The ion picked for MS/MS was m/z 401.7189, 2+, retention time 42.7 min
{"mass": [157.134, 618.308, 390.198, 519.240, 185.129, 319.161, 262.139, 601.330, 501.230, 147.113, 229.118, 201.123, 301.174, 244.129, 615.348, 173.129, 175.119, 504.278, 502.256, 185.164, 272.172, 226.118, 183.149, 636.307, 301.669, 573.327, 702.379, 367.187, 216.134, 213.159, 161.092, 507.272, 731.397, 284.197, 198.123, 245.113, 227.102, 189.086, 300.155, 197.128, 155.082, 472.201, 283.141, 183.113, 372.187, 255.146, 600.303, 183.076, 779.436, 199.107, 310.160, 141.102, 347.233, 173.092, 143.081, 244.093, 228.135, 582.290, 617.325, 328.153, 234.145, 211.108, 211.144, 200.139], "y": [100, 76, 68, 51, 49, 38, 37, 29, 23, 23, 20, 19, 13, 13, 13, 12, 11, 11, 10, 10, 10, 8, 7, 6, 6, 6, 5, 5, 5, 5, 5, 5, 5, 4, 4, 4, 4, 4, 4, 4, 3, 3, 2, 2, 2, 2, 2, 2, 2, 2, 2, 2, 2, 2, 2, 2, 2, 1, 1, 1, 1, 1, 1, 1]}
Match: ALVEAGN[Deamidated]K
Certainty: very strong
Elemental formula: C34H59N9O13 | Calculated monoisotopic mass: 801.4232 Da | Precursor mass error: +0.0 ppm | Intensity explained: 72% | Bonds covered: 7 of 7 | Protein: Large ribosomal subunit protein bL12 (rplL, Q6MJ06) | Precursor neutral mass: 801.423 Da
Peak identities:
147.113	y1
157.134	a2
185.129	b2
185.164	internal LV-CO
201.123	internal VE-CO
211.108	internal VE-H2O
213.159	internal LV
229.118	internal VE
244.093	internal AGN[Deamidated]
244.129	y2-H2O
245.113	y2-NH3
262.139	y2
284.197	b3
300.155	internal VEA
319.161	y3
372.187	y4-H2O
390.198	y4
501.230	y5-H2O
519.240	y5
600.303	y6-H2O
618.308	y6
731.397	y7

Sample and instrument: Experimental condition: organism: Bdellovibrio bacteriovorus; material: cells; extract: whole cell extract; method: Q Exactive, HCD, 120 min gradient. For digestion, trypsin was used. Fragmentation method: HCD.